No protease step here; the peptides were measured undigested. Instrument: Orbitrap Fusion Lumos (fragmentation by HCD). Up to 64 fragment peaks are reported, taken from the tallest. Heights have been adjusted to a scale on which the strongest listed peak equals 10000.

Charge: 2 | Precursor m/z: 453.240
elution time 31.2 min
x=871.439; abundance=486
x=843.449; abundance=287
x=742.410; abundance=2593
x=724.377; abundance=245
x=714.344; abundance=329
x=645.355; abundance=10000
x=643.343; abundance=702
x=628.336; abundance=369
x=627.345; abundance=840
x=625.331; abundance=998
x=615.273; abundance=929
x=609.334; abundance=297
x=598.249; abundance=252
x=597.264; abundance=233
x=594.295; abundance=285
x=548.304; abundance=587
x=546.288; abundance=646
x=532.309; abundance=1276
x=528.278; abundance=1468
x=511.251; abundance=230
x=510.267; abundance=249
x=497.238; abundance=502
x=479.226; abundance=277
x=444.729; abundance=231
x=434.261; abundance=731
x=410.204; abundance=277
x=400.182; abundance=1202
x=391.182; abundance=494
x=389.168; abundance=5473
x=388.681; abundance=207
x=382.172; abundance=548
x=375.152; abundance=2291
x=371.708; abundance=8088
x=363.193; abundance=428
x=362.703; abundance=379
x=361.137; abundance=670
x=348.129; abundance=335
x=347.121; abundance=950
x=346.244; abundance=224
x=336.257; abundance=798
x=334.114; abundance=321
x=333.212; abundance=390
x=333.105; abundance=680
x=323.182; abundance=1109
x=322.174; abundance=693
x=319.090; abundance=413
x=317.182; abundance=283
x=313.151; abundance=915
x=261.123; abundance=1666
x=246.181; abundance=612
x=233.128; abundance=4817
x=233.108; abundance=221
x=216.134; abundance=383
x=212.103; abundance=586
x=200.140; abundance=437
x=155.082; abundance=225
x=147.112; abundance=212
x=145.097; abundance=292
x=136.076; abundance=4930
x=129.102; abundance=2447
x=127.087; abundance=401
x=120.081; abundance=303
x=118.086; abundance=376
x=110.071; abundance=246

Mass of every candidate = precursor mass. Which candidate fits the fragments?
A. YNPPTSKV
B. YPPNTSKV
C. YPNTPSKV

Answer B: YPPNTSKV. Looking at matched b and y ions, we get 6 for A, 10 for B and 8 for C.

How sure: 0.99
Assigned peaks: 645.355 = y6; 371.708 = y7^2+; 136.076 = Y immonium; 233.128 = a2; 742.410 = y7; 261.123 = b2; 528.278 = int. PNTSK; 400.182 = int. PNTS; 323.182 = y6^2+; 625.331 = int. PPNTSK; 313.151 = int. PNT; 627.345 = y6-H2O; 434.261 = y4; 246.181 = y2; 548.304 = y5; 212.103 = int. PN; 497.238 = int. PPNTS; 363.193 = y7-NH3^2+; 333.212 = y3; 216.134 = int. SK; 362.703 = y7-H2O^2+; 118.086 = y1; 628.336 = y6-NH3; 317.182 = int. TSK; 410.204 = int. PPNT; 444.729 = p-NH3^2+